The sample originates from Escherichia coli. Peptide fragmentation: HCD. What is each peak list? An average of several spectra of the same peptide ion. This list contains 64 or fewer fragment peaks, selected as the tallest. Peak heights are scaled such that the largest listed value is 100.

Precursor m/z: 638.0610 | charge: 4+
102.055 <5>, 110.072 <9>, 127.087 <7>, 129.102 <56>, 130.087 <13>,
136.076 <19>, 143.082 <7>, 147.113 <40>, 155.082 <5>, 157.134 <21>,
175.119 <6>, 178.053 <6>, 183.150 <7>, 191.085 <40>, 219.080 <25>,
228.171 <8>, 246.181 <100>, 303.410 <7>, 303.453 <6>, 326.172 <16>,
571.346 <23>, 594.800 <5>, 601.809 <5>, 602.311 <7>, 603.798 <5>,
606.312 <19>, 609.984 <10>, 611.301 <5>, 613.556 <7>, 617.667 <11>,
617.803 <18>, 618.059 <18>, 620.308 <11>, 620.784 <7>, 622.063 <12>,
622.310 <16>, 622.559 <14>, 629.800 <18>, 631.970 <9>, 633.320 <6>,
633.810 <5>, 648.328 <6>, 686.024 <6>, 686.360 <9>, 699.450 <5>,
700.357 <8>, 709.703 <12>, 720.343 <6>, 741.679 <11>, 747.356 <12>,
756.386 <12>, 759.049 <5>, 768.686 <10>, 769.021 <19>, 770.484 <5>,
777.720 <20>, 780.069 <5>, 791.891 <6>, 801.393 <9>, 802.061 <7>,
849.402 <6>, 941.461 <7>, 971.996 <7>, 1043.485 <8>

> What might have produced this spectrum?
M[Oxidation]AGM[Oxidation]AIDGKDKGEAENEAKPIDVK - 0.99

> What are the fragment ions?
[(147.113, "y1"), (246.181, "y2"), (571.346, "y5"), (770.484, "y7"), (700.357, "y13^2"), (609.984, "y17^3"), (971.996, "y18^2"), (648.328, "y18^3"), (686.024, "y19^3"), (709.703, "y20^3"), (777.720, "y22^3"), (801.393, "y23^3"), (219.080, "b2"), (768.686, "b22^3"), (129.102, "y1-H2O"), (130.087, "y1-NH3"), (228.171, "y2-H2O"), (155.082, "b2-CH4SO"), (191.085, "a2"), (622.063, "precursor-CH4SO^4"), (633.810, "precursor-NH3^4"), (326.172, "PID internal"), (102.055, "imm E"), (622.310, "precursor-CH4SO^4 M+1"), (622.559, "precursor-CH4SO^4 M+2"), (686.360, "y19^3 M+1"), (769.021, "b22^3 M+1")]